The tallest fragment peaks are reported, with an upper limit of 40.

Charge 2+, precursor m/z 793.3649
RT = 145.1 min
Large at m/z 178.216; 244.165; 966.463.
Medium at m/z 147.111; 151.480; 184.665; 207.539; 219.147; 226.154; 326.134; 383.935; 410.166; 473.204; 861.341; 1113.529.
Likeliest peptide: [-17.0265]-QDVFFDMEAYLPK, very likely
Elemental formula: C75H104N14O22S | Calculated mass: 1584.7170 Da | Backbone bonds with an ion: 5 of 12
Peaks accounted for:
- 147.11: y1
- 226.15: y2-H2O
- 244.17: y2
- 326.13: b3
- 473.20: b4
- 966.46: y8
- 1113.53: y9

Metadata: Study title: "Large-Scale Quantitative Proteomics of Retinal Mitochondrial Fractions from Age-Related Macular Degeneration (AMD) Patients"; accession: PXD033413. Derived from Homo sapiens. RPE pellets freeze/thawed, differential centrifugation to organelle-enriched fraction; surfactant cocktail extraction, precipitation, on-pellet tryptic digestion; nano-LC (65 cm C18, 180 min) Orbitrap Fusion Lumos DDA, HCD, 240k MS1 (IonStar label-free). enzyme=trypsin. Source instrument: Orbitrap Fusion Lumos.